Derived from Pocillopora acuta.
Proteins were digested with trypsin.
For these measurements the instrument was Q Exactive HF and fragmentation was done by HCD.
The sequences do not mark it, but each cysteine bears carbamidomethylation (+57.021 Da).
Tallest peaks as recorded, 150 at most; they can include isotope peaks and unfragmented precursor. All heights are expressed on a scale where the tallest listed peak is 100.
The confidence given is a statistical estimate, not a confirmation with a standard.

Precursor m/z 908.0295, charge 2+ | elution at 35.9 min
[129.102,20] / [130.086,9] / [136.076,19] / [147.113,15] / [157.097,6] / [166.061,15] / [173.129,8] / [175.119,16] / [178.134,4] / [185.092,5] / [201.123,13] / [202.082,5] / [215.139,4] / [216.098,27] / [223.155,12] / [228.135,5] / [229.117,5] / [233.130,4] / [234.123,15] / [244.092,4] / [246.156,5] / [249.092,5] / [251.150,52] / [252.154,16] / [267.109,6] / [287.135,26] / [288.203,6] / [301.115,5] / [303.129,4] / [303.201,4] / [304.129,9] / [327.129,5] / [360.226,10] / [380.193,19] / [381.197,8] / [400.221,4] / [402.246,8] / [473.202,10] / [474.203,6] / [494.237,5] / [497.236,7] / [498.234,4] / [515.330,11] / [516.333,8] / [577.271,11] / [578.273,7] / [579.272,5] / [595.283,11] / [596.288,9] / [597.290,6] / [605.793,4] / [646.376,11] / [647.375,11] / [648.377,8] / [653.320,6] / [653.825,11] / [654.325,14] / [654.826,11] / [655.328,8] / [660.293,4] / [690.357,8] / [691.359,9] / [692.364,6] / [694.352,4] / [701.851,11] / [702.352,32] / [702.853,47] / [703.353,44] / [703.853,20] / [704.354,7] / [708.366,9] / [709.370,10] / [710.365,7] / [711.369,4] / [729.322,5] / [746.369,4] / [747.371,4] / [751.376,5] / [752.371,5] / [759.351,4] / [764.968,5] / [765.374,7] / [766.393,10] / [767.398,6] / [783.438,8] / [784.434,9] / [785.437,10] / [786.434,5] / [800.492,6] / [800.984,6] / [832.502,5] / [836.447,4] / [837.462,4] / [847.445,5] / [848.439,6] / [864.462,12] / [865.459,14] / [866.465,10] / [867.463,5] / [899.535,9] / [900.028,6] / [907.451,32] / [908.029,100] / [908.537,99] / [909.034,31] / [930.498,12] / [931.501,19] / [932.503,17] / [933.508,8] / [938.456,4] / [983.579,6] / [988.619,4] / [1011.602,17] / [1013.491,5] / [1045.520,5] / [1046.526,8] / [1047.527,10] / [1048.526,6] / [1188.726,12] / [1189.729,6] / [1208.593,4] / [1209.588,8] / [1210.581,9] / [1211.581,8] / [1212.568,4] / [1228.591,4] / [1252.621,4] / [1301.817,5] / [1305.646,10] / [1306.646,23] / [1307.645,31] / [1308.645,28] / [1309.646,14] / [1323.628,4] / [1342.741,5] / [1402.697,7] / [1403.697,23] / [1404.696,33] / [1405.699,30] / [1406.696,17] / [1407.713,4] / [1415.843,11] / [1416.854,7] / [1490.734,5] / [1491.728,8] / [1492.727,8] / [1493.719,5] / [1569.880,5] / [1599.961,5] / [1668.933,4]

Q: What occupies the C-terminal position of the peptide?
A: Lysine (K).

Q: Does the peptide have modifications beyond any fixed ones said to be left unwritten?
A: Nope.

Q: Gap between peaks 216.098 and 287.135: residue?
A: They sit 71.037 apart, and that matches alanine (A) (residue mass 71.037).

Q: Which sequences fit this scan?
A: SQALNLSIRPVYLGGVK (prob. 99%)

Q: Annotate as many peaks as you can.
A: 147.113 (y1) | 303.201 (y3) | 360.226 (y4) | 832.502 (y8) | 1188.726 (y11) | 1301.817 (y12) | 1415.843 (y13) | 764.968 (y14(2+)) | 1599.961 (y15) | 800.492 (y15(2+)) | 216.098 (b2) | 287.135 (b3) | 400.221 (b4) | 983.579 (b9) | 1342.741 (b12) | 1569.880 (b15) | 785.437 (b15(2+)) | 1668.933 (b16) | 129.102 (y1-H2O) | 130.086 (y1-NH3) | 497.236 (b5-NH3) | 899.535 (parent-NH3(2+)) | 908.029 (parent(2+)) | 136.076 (immonium Y) | 498.234 (b5-NH3 isotope) | 908.537 (parent(2+) isotope) | 909.034 (parent(2+) 2nd isotope) | 1189.729 (y11 isotope) | 1416.854 (y13 isotope)

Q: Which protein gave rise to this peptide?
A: WAP domain-containing protein (pdam_00009922, A0A3M6UT05, Pocillopora damicornis), residues 169 to 185 (shared; other genes: 1).

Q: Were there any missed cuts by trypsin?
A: Missed sites: 0.

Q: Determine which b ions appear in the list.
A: b2, b3, b4, b9, b12, b15 and b16.